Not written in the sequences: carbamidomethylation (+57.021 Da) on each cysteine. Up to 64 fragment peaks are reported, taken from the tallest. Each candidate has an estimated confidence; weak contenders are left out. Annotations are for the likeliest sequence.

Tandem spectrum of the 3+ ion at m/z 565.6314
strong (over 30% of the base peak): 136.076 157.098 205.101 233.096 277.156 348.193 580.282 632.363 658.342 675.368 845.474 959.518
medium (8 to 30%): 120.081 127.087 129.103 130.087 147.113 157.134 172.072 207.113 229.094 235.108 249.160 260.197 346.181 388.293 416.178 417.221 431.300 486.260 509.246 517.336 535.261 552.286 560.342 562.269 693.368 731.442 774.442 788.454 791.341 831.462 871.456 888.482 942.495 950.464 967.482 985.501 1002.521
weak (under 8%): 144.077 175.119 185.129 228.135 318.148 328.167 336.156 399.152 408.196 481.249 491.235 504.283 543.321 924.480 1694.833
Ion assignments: y1 +K at 147.11; y2 +L at 260.20; y3 +K[Carbamyl] at 431.30; y4 +E at 560.34; y5 +D at 675.37; y6 +V at 774.44; y7 +G at 831.46; y8 +G at 888.48; y9 +N at 1002.52; b2 +TM at 233.10; b3 +L at 346.18; b4 +Y at 509.25; b5 +A at 580.28; b6 +I at 693.37; y1-H2O at 129.10; y1-NH3 at 130.09; y4-NH3 at 543.32; y5-NH3 at 658.34; y8-NH3 at 871.46; y9-NH3 at 985.50; b3-H2O at 328.17; b4-H2O at 491.24; b5-H2O at 562.27; a2 at 205.10; a4 at 481.25; a5 at 552.29; int(NG-CO) at 144.08; int(GV) at 157.10; int(AI-CO) at 157.13; int(NG) at 172.07; int(AI) at 185.13; int(YA-CO) at 207.11; int(IN) at 228.14; int(NGG) at 229.09; int(YA) at 235.11; int(LY-CO) at 249.16; int(LY) at 277.16; int(LYA) at 348.19; int(MLY) at 408.20; int(DEK[Carbamyl]) at 416.18; immonium Y at 136.08
Sequence: TMLYAINGGVDEK[Carbamyl]LK
How sure: highly likely, 90%
Share of listed intensity explained: 74% | Cleavages seen: 13 of 14 | Observed mass: 1693.872 Da

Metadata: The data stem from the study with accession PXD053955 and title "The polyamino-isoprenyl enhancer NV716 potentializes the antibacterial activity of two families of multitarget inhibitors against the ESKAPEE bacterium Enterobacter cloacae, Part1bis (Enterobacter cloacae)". The sample originates from Enterobacter cloacae. Recorded for this sample: strain: ATCC 23355; material: cell lysate; extract: streptavidin enrichment of click-labelled proteins. The proteins had been digested by trypsin. Instrument = Q Exactive Plus. The software merged each recognised isotope cluster into one peak at charge 1.